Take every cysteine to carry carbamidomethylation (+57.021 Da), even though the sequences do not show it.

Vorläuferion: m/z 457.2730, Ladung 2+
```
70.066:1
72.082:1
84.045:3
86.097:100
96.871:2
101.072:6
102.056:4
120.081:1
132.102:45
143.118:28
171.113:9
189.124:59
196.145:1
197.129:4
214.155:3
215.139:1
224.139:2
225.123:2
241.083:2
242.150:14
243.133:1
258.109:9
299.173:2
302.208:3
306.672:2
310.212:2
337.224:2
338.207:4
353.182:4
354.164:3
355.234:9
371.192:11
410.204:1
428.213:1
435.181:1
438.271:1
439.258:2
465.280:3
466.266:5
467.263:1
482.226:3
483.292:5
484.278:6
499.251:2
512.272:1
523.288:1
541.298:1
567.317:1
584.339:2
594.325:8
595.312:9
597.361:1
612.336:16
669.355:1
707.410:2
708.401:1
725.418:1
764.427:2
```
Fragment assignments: y1 +L at 132.102 | y2 +G at 189.124 | y3 +L at 302.208 | b2 +QL at 242.150 | b3 +L at 355.234 | b4 +Q at 483.292 | b5 +E at 612.336 | b6 +L at 725.418 | y2-H2O at 171.113 | y5-H2O at 541.298 | b2-H2O at 224.139 | b2-NH3 at 225.123 | b3-H2O at 337.224 | b3-NH3 at 338.207 | b4-H2O at 465.280 | b4-NH3 at 466.266 | b5-H2O at 594.325 | b5-NH3 at 595.312 | b6-H2O at 707.410 | b7-H2O at 764.427 | a1 at 101.072 | a2 at 214.155 | a5 at 584.339 | int(EL-CO) at 215.139 | int(EL) at 243.133 | int(QE) at 258.109 | int(LQE-H2O) at 353.182 | int(LQE) at 371.192 | int(QELG) at 428.213 | int(LLQE) at 484.278 | imm(E-H2O) at 84.045 | imm(L/I) at 86.097 | imm(E) at 102.056
Proposed peptide: QLLQELGL (confidence 0.99)
Formula: C41H72N10O13 | Calculated mass: 912.5280 Da | Error: +3.7 ppm | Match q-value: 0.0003 | Neutral mass: 912.531 Da | Order not fixed by the main ion series: Q1-L2

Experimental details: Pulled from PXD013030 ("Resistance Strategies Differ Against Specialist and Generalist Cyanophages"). Sample details: organism: Synechococcus; treatment: cyanophage infection. Proteins were digested with trypsin. Instrument and fragmentation method: Q Exactive, HCD.